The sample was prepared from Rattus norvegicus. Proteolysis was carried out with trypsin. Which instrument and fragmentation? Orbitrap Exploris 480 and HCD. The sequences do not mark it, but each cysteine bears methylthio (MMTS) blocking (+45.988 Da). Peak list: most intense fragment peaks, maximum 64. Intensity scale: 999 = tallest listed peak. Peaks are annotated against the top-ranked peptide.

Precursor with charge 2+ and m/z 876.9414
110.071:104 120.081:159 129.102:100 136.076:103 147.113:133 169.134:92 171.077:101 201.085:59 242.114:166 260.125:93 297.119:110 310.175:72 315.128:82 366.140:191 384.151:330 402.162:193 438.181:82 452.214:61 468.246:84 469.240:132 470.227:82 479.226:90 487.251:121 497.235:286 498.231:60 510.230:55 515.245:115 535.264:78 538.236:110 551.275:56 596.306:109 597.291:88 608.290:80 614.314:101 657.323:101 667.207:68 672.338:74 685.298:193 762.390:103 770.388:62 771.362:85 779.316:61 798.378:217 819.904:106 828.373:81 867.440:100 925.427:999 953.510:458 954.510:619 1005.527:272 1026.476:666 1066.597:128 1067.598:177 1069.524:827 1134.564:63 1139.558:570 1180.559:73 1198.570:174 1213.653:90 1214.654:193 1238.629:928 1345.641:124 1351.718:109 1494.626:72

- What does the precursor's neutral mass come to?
  With 1.00728 as the proton mass, (m/z − 1.00728) × 2 = 1751.868 Da.

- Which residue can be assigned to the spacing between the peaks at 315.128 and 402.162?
  A difference of 87.034 is observed; it matches serine (S), residue mass 87.032.

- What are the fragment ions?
  y(1) = 147.11, y(4) = 438.18, y(6) = 608.29, y(8) = 828.37, y(9) = 925.43, y(10) = 1026.48, y(11) = 1139.56, y(12) = 1238.63, y(13) = 1351.72, b(2) = 201.09, b(3) = 315.13, b(4) = 402.16, b(5) = 515.25, b(6) = 614.31, y(1)-H2O = 129.10, b(3)-H2O = 297.12, b(4)-H2O = 384.15, b(5)-H2O = 497.24, b(6)-H2O = 596.31, b(6)-NH3 = 597.29, a(5) = 487.25, imm. Y = 136.08

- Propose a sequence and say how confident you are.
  {"EANSIVITPGYGLCAAK": "99%"}
Another precursor seems to contribute: TSACFEPSLDYM[Oxidation]VTK (2+), giving b(3) = 260.13, y(5) = 657.32, y(9) = 1069.52, y(10) = 1198.57, y(11) = 1345.64, y(12) = 1494.63